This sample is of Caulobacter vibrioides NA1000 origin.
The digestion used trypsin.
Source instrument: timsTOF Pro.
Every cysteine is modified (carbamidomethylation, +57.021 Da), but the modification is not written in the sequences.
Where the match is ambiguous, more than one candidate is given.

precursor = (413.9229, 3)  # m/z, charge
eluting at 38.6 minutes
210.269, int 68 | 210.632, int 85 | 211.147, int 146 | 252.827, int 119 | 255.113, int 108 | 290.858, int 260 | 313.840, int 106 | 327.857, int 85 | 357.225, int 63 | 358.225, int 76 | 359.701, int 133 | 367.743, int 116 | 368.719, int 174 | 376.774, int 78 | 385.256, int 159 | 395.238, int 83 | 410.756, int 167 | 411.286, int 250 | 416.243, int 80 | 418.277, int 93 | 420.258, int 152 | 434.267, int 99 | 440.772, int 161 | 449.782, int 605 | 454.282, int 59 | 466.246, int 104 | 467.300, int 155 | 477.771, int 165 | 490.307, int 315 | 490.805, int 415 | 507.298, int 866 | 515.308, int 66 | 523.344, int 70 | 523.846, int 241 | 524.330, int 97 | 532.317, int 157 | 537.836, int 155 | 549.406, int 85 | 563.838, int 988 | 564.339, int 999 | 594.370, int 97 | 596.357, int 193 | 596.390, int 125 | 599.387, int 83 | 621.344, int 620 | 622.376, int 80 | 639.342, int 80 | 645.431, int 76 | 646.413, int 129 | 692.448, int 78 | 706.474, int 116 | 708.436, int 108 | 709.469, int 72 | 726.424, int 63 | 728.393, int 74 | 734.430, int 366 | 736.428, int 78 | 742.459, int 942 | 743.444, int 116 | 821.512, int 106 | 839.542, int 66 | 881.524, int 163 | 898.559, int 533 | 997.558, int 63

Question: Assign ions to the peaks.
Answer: 532.317 -> y4, 742.459 -> y6 +PI, 898.559 -> y7 +R, 449.782 -> y7^2, 507.298 -> y8^2 +D, 563.838 -> y9^2 +I, 708.436 -> b6, 537.836 -> b9^2 +RPL, 881.524 -> y7-NH3, 523.344 -> int RPIR, 564.339 -> y9^2 M+1

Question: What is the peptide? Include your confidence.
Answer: LIDRPIRPLF
Conf.: 99%

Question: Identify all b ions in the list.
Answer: b6 and b9.

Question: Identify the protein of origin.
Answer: Polyribonucleotide nucleotidyltransferase (pnp, B8GWZ0), residues 94 to 103.

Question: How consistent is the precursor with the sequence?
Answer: Taking 413.9239 as the calculated m/z, the error equals -2.5 ppm.